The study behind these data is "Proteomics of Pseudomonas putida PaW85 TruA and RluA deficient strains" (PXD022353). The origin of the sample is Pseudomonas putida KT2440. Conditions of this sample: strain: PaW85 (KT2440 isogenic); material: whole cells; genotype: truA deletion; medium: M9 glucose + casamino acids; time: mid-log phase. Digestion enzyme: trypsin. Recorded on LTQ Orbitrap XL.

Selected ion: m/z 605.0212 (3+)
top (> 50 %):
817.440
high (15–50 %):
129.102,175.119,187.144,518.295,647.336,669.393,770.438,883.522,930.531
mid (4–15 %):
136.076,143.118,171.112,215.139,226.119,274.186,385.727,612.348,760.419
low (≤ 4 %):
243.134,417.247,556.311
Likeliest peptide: TLKQGLELLGLETLER - very strong
Modified residues: none | Molecular formula: C80H141N21O26 | Calculated mass: 1812.0357 Da | Error: +3.4 ppm | Intensity explained: 83% | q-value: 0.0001 | Species: Pseudomonas putida | Neutral mass: 1812.042 Da | Order not fixed by the main ion series: T1-L2, K3-E7, L14-E15
Explained peaks: 143.118 [internal GL-CO], 171.112 [internal GL], 175.119 [y(1)], 187.144 [a(2)], 215.139 [b(2)], 243.134 [internal LE], 385.727 [b(7)++], 417.247 [y(3)], 518.295 [y(4)], 647.336 [y(5)], 760.419 [y(6)], 770.438 [b(7)], 817.440 [y(7)], 883.522 [b(8)], 930.531 [y(8)]